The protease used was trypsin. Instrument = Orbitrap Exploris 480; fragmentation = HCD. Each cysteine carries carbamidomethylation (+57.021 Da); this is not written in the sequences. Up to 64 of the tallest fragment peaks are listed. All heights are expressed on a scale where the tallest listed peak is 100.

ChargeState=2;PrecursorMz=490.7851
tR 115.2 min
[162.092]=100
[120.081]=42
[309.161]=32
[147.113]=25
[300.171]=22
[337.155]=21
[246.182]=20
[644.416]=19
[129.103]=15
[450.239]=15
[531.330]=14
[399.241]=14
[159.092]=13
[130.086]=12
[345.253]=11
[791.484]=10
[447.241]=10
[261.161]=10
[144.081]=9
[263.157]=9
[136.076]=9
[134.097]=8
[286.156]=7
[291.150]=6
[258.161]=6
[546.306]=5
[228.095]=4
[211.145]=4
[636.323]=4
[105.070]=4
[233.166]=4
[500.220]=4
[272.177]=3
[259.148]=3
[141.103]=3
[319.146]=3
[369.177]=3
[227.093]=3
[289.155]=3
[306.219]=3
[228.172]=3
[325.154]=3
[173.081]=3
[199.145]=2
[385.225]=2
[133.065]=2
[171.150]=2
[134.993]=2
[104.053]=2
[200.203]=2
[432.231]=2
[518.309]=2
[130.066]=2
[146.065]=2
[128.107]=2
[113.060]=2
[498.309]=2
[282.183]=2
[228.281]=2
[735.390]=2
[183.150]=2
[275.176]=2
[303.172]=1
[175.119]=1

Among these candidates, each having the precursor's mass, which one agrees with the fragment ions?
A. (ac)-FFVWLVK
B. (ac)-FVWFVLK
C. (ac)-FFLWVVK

Answer: C
Counting the matched b and y ions gives 6 for A, 3 for B and 10 for C.

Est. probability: 0.85
Fragment assignments: 147.11 (y1), 246.18 (y2), 345.25 (y3), 531.33 (y4), 644.42 (y5), 791.48 (y6), 337.16 (b2), 450.24 (b3), 636.32 (b4), 735.39 (b5), 129.10 (y1-H2O), 130.09 (y1-NH3), 228.17 (y2-H2O), 319.15 (b2-H2O), 432.23 (b3-H2O), 162.09 (a1), 309.16 (a2), 171.15 (int. VV-CO), 199.15 (int. VV), 233.17 (int. FL-CO), 258.16 (int. WV-CO), 261.16 (int. FL), 272.18 (int. LW-CO), 286.16 (int. WV), 300.17 (int. LW), 385.23 (int. WVV), 399.24 (int. LWV), 447.24 (int. FLW), 498.31 (int. LWVV), 546.31 (int. FLWV), 120.08 (immonium F), 159.09 (immonium W)